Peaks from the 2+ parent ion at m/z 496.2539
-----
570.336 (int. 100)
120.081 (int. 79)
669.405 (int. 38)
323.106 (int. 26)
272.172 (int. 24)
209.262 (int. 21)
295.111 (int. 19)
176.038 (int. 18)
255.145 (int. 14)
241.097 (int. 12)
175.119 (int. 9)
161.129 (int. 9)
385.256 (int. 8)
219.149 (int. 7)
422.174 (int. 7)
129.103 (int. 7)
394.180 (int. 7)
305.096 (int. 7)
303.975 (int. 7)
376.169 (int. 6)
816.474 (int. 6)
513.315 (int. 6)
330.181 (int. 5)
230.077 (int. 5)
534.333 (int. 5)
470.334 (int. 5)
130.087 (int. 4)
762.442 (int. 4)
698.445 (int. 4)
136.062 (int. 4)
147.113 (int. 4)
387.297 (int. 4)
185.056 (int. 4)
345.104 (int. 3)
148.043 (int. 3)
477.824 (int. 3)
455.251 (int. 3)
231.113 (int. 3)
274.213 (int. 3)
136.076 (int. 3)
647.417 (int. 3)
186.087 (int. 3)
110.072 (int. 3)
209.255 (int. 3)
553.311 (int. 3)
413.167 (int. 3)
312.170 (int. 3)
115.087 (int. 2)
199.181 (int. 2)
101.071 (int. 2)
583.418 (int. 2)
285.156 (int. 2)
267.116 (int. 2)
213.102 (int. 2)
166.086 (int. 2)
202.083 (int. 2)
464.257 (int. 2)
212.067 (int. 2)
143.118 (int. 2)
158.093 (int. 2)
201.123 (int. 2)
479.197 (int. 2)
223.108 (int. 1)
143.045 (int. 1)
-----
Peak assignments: 175.12 y1, 272.17 y2, 385.26 y3, 513.32 y4, 570.34 y5, 669.41 y6, 816.47 y7, 176.04 b1, 323.11 b2, 422.17 b3, 479.20 b4, 158.09 y1-NH3, 255.15 y2-NH3, 553.31 y5-NH3, 305.10 b2-H2O, 148.04 a1, 295.11 a2, 394.18 a3, 464.26 parent-CH4SO++, 186.09 int(GQ), 285.16 int(VGQ), 101.07 immonium Q, 120.08 immonium F
Likeliest peptide: [+27.9949]-M[+15.9949]FVGQIPR (prob. 0.90)
PTMs: formylation on the N-terminus and oxidation on M1; Theoretical neutral mass: 990.4957 Da; Mass error: -2.5 ppm; Bonds covered: 7 of 7; Protein match: CUGBP Elav-like family member 2 (Celf2, Q9Z0H4); Residues: 42-49; Neutral mass: 990.493 Da; Order not shown by the fragments: none

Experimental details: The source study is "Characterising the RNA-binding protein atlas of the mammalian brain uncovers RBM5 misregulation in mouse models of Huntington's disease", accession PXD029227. Source species: Mus musculus. Sample conditions: material: brain hemisphere dissociated cells; genotype: wild type (R6/2 littermate); treatment: UV cross-linked (254 nm); extract: oligo(dT) pull-down of RNA-bound peptides; method: Q Exactive HF, C18 nanoLC, DDA. Peptides were produced with trypsin as the protease. Peptide fragmentation: HCD.